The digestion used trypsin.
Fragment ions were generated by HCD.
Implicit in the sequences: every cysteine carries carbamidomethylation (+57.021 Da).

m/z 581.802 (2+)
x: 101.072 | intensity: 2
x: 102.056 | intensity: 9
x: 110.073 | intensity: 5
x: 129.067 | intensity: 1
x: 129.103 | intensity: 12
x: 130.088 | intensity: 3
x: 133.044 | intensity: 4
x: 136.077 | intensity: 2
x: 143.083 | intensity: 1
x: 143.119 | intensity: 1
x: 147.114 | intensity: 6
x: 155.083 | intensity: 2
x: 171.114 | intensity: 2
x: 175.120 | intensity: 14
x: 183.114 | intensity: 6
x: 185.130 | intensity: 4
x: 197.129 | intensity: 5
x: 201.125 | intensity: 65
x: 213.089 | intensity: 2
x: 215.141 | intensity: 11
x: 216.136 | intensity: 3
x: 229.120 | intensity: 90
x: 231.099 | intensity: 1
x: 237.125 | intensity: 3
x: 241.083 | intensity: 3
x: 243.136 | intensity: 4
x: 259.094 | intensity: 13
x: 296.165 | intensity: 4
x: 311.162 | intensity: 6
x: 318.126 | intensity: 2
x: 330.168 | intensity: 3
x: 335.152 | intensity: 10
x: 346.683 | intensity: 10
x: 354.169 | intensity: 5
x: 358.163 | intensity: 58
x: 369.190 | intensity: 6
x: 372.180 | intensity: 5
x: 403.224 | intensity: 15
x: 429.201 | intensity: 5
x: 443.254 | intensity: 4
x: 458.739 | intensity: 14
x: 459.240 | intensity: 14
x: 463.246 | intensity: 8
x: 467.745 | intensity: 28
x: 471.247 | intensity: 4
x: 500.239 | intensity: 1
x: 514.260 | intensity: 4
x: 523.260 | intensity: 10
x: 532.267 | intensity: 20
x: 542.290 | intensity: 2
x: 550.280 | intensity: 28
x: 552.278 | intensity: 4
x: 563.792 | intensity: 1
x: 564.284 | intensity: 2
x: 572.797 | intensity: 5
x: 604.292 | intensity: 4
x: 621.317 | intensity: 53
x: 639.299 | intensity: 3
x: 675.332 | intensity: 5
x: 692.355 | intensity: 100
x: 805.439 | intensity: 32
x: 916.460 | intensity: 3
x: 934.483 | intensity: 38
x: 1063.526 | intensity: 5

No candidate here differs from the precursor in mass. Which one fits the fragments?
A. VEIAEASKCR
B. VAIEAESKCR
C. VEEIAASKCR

Answer: C
Matched b and y ions: 12 for A, 7 for B and 18 for C.

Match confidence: confident
Peak labels: imm. E at 102.056; imm. C(cam) at 133.044; int AA at 143.083; y(1) at 175.120; int IA at 185.130; a(2) at 201.125; int EI-CO at 215.141; int SK at 216.136; b(2) at 229.120; int EE-CO at 231.099; int EE-H2O at 241.083; int EI at 243.136; int EE at 259.094; y(5)++ at 311.162; y(2)-NH3 at 318.126; a(3) at 330.168; y(2) at 335.152; y(6)++ at 346.683; int EEI-H2O at 354.169; b(3) at 358.163; int EEI at 372.180; y(7)++ at 403.224; a(4) at 443.254; y(8)-H2O++ at 458.739; y(8)-H2O++ 13C at 459.240; y(3) at 463.246; y(8)++ at 467.745; b(4) at 471.247; y(9)-H2O++ at 523.260; y(9)++ at 532.267; b(5) at 542.290; y(4) at 550.280; precursor-H2O++ at 572.797; y(5)-NH3 at 604.292; y(5) at 621.317; y(6)-NH3 at 675.332; y(6) at 692.355; y(7) at 805.439; y(8) at 934.483; y(9) at 1063.526